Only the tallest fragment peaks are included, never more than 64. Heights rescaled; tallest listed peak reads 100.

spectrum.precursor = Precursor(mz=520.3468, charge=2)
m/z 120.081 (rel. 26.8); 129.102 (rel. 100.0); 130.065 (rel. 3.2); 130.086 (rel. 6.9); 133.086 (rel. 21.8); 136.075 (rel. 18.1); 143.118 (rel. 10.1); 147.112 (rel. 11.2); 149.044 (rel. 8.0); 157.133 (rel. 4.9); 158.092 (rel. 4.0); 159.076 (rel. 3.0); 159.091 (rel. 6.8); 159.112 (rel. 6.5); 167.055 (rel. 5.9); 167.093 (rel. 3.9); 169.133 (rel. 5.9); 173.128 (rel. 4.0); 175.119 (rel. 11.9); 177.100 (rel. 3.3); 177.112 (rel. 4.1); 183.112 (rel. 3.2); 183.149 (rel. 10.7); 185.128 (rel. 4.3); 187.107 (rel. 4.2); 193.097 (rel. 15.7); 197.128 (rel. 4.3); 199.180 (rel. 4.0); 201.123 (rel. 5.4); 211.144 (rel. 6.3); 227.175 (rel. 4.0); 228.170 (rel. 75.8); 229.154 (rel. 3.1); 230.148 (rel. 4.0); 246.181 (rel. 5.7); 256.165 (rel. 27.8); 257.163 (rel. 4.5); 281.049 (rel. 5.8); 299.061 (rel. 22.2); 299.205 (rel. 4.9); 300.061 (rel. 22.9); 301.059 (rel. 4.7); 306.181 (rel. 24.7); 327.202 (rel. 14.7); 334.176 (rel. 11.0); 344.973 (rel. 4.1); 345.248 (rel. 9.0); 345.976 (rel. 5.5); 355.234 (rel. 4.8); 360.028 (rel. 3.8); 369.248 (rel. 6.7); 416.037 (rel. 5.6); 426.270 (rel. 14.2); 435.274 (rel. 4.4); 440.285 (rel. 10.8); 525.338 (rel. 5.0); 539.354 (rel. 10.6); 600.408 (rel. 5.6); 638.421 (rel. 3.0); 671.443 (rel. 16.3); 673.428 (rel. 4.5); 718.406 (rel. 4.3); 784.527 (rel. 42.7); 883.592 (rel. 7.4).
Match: (+57.02)-VVLAAAIVVK
Certainty: strong, 85%
Modified residues: carbamidomethylation on the N-terminus | Molecular formula: C49H90N12O12 | Calculated mass: 1038.6801 Da | Intensity explained: 49% | Bond coverage: 7 of 9 | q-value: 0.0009
Assignments: [(129.102, "a1"), (228.170, "a2"), (784.527, "y8"), (256.165, "b2"), (671.443, "y7"), (327.202, "LAAA internal"), (147.112, "y1"), (440.285, "b4"), (345.248, "y3"), (883.592, "y9"), (130.086, "y1-NH3"), (369.248, "b3"), (246.181, "y2"), (600.408, "y6"), (157.133, "LA-CO internal"), (355.234, "VLAA internal"), (185.128, "LA internal"), (229.154, "y2-NH3")]

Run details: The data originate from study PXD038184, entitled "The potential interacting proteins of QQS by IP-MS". Sample organism: Arabidopsis thaliana. Protease: trypsin. Peptides were fragmented with HCD and the spectra were recorded on LTQ.